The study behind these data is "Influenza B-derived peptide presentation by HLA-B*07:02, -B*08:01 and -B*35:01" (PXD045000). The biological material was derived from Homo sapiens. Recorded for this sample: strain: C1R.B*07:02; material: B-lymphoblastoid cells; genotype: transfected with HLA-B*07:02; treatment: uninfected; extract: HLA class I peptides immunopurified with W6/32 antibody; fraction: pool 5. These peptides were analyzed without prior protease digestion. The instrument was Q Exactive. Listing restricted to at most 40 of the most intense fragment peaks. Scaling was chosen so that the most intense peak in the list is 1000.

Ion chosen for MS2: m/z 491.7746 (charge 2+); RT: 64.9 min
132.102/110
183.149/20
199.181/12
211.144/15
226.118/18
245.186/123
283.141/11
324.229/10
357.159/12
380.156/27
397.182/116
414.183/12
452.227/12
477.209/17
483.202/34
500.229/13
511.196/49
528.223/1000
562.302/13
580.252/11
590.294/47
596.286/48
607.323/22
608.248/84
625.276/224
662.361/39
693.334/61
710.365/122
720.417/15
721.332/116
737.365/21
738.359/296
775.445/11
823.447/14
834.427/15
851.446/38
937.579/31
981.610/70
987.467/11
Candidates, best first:
1) MPQGNPLLL	0.98
Mass error: +3.0 ppm
Intensity explained: 83%
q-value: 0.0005
Protein: Sorting nexin-8 (SNX8, Q9Y5X2)
Taxon: Homo sapiens
Neutral mass: 981.535 Da
Order taken from the database: M1-Q3
Ions assigned: y1 = 132.10; int PL-CO = 183.15; int PL = 211.14; int PQ = 226.12; y2 = 245.19; int PQG = 283.14; int PLL = 324.23; b3 = 357.16; int PQGN = 397.18; b4 = 414.18; a5 = 500.23; b5-NH3 = 511.20; b5 = 528.22; int PQGNPL = 607.32; b6-NH3 = 608.25; b6 = 625.28; a7 = 710.37; b7-NH3 = 721.33; b7 = 738.36; a8 = 823.45; b8 = 851.45